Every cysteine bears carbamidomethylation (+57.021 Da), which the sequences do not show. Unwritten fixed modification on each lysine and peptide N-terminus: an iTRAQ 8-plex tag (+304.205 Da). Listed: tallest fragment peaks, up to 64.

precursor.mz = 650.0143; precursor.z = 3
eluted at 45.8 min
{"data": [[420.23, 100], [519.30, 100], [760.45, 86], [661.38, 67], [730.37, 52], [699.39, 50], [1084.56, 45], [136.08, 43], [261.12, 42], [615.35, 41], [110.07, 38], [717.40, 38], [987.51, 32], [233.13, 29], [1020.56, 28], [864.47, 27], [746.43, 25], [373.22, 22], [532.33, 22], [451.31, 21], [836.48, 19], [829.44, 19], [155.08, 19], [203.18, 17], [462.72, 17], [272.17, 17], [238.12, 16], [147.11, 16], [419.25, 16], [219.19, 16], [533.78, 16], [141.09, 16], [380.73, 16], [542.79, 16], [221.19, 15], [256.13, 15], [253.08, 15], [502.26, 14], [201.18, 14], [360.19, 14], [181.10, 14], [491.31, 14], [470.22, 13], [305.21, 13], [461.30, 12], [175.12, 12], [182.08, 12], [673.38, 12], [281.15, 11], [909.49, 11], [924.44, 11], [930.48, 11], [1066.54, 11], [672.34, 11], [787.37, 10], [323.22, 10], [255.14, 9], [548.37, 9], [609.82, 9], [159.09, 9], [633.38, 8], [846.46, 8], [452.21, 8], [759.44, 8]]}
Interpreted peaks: 175.12: y1 +R; 272.17: y2 +P; 373.22: y3 +T; 502.26: y4 +E; 615.35: y5 +L; 730.37: y6 +D; 829.44: y7 +V; 930.48: y8 +T; 987.51: y9 +G; 1084.56: y10 +P; 542.79: y10^2+; 420.23: b1 +D; 519.30: b2 +V; 717.40: b4 +PT; 864.47: b5 +F; 255.14: y2-NH3; 1066.54: y10-H2O; 533.78: y10-H2O^2+; 699.39: b4-H2O; 846.46: b5-H2O; 491.31: a2; 836.48: a5; 155.08: int PG; 238.12: int PGT-H2O; 256.13: int PGT; 470.22: int PGTVD
Candidates:
1. DVPTFPGTVDLETPR (confidence 99%)
Calculated monoisotopic mass: 1947.0256 Da
Precursor error: -2.3 ppm
Intensity explained: 50%
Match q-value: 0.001
Protein match: Peptidase M60 domain-containing protein (C7M84_018882, A0A423SG64)
Position in protein: 308-322
Order taken from the database: P3-T4

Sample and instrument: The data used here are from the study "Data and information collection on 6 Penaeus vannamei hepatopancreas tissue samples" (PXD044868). Organism: Penaeus vannamei. Proteins were subjected to digestion with trypsin. Spectra from Q Exactive HF.